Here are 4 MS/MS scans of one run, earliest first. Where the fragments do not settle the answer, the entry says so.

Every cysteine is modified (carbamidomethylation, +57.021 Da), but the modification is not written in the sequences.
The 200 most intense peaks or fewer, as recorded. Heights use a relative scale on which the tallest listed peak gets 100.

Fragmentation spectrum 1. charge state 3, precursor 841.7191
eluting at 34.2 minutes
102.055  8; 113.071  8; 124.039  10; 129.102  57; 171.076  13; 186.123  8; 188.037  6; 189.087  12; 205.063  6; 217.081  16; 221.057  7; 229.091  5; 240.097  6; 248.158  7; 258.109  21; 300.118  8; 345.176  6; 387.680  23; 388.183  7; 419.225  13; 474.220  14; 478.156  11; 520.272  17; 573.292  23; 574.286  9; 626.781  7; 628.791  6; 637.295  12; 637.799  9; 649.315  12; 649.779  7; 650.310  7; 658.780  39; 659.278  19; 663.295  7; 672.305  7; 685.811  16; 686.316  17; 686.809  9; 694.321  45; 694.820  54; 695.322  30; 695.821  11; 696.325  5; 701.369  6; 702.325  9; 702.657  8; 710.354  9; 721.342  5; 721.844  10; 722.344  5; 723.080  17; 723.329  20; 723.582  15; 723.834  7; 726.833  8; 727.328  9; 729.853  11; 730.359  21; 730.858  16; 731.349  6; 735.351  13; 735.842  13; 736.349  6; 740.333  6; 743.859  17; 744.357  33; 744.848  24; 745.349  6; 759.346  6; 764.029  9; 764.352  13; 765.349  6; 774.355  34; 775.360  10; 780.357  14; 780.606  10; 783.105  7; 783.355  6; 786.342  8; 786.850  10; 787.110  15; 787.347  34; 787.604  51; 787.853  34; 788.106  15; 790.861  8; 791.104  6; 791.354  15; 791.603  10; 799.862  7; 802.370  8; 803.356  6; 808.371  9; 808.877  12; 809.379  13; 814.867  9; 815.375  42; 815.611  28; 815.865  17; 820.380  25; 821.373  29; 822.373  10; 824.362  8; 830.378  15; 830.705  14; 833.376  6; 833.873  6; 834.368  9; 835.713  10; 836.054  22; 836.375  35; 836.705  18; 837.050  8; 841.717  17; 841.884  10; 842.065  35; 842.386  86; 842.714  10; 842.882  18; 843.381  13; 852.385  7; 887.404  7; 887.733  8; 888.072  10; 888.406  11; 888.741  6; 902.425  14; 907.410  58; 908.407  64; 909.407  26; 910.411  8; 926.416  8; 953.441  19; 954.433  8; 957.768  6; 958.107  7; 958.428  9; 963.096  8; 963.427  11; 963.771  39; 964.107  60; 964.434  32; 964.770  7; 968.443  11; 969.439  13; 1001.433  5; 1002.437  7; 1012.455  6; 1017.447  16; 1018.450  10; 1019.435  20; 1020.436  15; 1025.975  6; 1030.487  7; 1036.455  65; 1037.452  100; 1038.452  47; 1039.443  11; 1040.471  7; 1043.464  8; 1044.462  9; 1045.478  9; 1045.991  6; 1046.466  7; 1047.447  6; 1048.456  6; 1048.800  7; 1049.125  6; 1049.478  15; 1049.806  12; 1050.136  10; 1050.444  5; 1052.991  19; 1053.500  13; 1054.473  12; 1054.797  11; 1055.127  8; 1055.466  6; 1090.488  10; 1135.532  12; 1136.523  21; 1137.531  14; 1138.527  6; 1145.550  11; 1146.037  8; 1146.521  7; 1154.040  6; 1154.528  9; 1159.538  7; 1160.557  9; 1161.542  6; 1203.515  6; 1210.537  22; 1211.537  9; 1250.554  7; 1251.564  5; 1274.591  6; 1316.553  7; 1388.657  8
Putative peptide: no reliable match
A peptide near this m/z would explain some peaks: SEKEVKAEEENNVESGNETGNTK, charge 3, m/z 841.39; its peaks: b2 217.081, y2 248.158, b3 345.176, y4 419.225, b4 474.220, y5 520.272, b5 573.292, y6 649.315, y8 820.380, y9 907.410, y10 1036.455

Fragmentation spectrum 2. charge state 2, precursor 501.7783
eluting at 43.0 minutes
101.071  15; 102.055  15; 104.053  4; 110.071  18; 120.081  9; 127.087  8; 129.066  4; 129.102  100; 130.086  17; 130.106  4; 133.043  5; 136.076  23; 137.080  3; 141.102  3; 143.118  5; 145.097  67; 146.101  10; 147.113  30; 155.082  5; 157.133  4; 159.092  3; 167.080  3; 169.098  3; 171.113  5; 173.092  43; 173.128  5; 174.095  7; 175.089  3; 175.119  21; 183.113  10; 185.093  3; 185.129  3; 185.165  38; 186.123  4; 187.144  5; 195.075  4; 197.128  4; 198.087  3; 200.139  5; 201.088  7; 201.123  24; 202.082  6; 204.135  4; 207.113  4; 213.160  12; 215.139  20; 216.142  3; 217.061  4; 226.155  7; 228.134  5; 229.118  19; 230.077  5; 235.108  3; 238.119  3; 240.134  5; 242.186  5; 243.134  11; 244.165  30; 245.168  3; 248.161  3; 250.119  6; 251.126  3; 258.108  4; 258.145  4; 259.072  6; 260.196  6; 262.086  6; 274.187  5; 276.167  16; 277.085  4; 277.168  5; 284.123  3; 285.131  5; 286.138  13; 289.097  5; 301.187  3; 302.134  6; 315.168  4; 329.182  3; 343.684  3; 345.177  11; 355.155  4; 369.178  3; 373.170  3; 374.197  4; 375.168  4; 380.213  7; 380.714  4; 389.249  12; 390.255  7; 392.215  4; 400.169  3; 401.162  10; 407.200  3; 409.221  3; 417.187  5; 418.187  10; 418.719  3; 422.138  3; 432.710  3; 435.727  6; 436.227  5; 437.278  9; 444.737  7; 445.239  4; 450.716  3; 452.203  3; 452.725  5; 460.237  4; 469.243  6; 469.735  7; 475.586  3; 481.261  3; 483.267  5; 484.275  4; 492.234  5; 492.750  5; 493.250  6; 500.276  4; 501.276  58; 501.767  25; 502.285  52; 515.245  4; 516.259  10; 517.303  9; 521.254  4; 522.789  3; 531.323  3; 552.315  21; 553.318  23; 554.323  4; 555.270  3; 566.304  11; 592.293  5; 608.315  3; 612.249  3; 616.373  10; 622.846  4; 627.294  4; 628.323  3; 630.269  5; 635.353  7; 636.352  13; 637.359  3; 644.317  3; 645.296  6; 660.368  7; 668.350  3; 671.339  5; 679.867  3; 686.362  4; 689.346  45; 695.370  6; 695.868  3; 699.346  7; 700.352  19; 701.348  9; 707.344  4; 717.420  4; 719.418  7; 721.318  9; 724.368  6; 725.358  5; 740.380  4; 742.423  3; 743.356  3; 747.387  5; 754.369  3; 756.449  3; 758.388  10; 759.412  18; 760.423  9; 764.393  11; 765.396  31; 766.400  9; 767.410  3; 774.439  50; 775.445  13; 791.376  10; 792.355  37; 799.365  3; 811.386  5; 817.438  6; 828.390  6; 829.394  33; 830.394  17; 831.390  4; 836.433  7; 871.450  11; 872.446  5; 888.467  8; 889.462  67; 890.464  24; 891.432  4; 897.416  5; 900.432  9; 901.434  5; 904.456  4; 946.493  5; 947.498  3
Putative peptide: unidentified
A peptide near this m/z would explain some peaks: M(ox)NLSNLKPAEGSTK, charge 3, m/z 502.59; its peaks: y1 147.113, y2 248.161, b2 262.086, b3 375.168, y4 392.215, y5 521.254, y6 592.293, y7 689.346, y8 817.438

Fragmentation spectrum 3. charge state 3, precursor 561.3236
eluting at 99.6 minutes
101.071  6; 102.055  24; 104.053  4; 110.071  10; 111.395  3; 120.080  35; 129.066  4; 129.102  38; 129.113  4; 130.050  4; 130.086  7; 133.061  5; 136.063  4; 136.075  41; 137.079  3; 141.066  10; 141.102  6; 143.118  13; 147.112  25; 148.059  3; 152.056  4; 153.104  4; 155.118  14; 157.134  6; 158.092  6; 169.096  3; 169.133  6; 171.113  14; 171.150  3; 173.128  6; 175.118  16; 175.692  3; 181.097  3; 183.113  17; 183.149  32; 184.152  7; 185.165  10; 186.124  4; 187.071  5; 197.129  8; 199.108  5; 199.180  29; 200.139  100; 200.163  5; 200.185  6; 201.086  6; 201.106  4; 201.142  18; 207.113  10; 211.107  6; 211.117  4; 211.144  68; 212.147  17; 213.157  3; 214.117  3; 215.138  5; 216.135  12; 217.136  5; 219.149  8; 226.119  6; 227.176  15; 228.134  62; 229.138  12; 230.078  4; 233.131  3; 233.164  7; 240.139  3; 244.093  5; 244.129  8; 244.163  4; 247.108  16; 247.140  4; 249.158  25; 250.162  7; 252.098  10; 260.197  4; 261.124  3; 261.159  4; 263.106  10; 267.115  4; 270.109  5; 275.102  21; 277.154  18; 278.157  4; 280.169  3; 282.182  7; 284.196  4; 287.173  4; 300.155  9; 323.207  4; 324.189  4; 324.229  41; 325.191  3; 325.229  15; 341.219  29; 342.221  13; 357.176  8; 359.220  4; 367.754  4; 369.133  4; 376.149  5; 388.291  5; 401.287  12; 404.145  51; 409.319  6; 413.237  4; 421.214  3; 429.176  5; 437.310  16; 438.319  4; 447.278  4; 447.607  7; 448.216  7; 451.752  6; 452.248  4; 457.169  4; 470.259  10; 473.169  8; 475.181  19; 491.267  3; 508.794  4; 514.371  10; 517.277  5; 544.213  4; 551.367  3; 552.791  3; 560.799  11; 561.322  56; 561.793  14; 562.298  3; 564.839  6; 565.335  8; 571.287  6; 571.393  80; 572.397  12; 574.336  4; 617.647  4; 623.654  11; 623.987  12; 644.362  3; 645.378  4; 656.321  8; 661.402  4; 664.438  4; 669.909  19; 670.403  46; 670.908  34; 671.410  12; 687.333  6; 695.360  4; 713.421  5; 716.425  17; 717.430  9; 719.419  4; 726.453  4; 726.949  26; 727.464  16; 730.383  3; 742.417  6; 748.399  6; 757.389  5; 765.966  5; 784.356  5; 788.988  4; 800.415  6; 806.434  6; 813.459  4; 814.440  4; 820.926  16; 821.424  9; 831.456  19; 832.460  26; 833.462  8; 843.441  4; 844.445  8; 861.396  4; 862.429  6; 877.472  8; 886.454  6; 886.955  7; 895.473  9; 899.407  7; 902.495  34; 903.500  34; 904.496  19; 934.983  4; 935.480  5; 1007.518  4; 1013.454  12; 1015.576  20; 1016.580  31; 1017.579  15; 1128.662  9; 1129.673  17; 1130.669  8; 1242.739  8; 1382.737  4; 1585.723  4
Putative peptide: unknown
A peptide near this m/z would explain some peaks: LLDQGEAGDNVGLLLR, charge 3, m/z 561.64; its peaks: y1 175.118, b2 227.176, y3 401.287, b4 470.259, y4 514.371, y5 571.393, b6 656.321, b9 899.407, b10 1013.454

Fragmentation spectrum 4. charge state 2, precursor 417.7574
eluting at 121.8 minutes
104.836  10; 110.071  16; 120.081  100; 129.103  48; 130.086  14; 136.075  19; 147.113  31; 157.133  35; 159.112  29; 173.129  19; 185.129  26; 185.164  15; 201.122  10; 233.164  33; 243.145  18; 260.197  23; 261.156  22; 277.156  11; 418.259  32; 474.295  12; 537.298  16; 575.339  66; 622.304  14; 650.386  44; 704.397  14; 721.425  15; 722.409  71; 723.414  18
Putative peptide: LALYINK 0.90
Theoretical neutral mass: 833.5011 Da
Fragment assignments:
y1-18 129.103
y1-17 130.086
immonium Y 136.075
y1 147.113
a2 157.133
b2 185.129
y2-18 243.145
y2 261.156
y4 537.298
y5 650.386
y6-17 704.397
y6 721.425

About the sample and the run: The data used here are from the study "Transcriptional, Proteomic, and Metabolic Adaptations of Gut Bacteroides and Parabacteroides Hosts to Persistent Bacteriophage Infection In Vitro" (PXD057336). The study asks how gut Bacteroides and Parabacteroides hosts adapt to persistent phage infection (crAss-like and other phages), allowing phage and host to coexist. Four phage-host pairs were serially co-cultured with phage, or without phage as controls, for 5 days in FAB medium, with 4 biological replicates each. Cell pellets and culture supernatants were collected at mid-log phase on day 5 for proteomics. The protein sample was treated with trypsin for digestion. Instrument: Orbitrap Exploris 480; fragmentation: HCD.